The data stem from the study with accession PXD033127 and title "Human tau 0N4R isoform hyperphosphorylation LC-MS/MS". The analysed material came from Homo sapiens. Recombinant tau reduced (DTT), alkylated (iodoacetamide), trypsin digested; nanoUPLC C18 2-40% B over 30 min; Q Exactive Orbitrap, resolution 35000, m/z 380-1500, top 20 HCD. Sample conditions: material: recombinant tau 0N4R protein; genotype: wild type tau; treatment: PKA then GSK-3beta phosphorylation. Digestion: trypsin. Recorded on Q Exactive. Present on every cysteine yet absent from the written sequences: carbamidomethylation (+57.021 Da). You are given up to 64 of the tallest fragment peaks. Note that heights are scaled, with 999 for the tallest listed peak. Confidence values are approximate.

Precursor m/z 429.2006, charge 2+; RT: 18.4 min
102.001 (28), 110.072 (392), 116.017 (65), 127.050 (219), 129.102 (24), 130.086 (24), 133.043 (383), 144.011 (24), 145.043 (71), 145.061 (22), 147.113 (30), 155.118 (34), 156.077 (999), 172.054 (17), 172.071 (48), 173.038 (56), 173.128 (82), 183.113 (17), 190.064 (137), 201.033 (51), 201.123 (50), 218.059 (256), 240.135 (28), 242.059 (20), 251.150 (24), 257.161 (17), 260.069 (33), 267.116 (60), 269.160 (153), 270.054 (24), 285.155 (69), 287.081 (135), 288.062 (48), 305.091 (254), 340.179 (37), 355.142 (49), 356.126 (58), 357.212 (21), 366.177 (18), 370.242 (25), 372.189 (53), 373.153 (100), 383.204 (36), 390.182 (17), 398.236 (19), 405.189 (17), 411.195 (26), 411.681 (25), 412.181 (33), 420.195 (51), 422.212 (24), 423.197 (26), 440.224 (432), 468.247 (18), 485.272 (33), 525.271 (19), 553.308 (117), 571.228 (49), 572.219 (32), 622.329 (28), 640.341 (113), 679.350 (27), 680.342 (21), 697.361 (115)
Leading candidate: CGSLGNIH (prob. 99%)
Mods: only the fixed ones | Formula: C34H56N12O12S | Theoretical neutral mass: 856.3861 Da | Precursor mass error: +0.6 ppm | Share of listed intensity explained: 80% | Protein match: Microtubule-associated protein tau (MAPT, P10636) | Location: 639-646 | Organism: Homo sapiens | Precursor neutral mass: 856.387 Da | Termini: one end was not made by the enzyme
Peak labels:
102.001 28 none
110.072 392 immonium H
116.017 65 none
127.050 219 internal-GS-H2O
129.102 24 none
130.086 24 none
133.043 383 a1
144.011 24 none
145.043 71 none
145.061 22 internal-GS
147.113 30 none
155.118 34 none
156.077 999 y1
172.054 17 none
172.071 48 internal-GN
173.038 56 none
173.128 82 internal-SL-CO
183.113 17 internal-SL-H2O
190.064 137 a2
201.033 51 none
201.123 50 internal-SL
218.059 256 b2
240.135 28 none
242.059 20 none
251.150 24 y2-H2O
257.161 17 none
260.069 33 none
267.116 60 none
269.160 153 y2
270.054 24 none
285.155 69 internal-LGN
287.081 135 b3-H2O
288.062 48 none
305.091 254 b3
340.179 37 y7-H2O++
355.142 49 none
356.126 58 none
357.212 21 none
366.177 18 y3-NH3
370.242 25 none
372.189 53 internal-SLGN
373.153 100 none
383.204 36 y3
390.182 17 none
398.236 19 internal-LGNI
405.189 17 none
411.195 26 none
411.681 25 none
412.181 33 none
420.195 51 parent-H2O++
422.212 24 y4-H2O
423.197 26 y4-NH3
440.224 432 y4
468.247 18 none
485.272 33 none
525.271 19 none
553.308 117 y5
571.228 49 b6-H2O
572.219 32 none
622.329 28 y6-H2O
640.341 113 y6
679.350 27 y7-H2O
680.342 21 y7-NH3
697.361 115 y7